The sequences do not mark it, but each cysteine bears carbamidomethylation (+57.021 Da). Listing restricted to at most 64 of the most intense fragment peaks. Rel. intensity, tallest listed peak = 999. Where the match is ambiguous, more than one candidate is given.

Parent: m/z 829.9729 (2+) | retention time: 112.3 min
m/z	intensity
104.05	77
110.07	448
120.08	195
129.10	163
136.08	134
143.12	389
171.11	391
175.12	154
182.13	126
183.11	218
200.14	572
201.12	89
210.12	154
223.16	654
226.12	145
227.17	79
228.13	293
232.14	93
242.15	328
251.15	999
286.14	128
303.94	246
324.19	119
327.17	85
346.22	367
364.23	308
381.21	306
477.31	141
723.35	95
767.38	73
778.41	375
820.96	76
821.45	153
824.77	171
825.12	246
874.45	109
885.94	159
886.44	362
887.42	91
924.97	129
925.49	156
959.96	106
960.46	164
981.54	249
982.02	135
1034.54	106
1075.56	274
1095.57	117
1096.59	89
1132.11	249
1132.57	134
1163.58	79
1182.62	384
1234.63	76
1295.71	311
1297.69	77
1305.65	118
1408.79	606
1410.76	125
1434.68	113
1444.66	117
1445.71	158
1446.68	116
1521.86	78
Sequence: HLLLSNTFLQFLGR (confidence 99%)
Modified residues: none; Share of listed intensity explained: 53%; Bond coverage: 7 of 13; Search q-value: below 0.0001; From protein: BAR/IMD domain-containing adapter protein 2-like 2 (Baiap2l2, Q80Y61); Residues: 191-204; Residues the ladder does not order: S5-N6, T7-L12
Fragment matches: immonium H = 110.07 | immonium F = 120.08 | LG-CO internal = 143.12 | LG internal = 171.11 | y1 = 175.12 | LS-H2O internal = 183.11 | LS internal = 201.12 | a2 = 223.16 | LL internal = 227.17 | y2 = 232.14 | LQ internal = 242.15 | b2 = 251.15 | b3-H2O = 346.22 | b3 = 364.23 | b7-H2O++ = 381.21 | b4 = 477.31 | prec-H2O++ = 820.96 | prec-NH3++ = 821.45 | y8 = 981.54 | y10 = 1182.62 | y11 = 1295.71 | b11-NH3 = 1297.69 | y12 = 1408.79 | b12-NH3 = 1410.76 | y13 = 1521.86

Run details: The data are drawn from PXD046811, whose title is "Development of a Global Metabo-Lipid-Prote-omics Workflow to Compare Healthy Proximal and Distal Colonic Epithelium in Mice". The analysed material came from Mus musculus. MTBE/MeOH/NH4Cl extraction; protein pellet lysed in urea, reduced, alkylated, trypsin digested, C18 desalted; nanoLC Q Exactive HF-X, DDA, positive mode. Cleavage enzyme: trypsin. Acquisition: HCD on Q Exactive HF-X.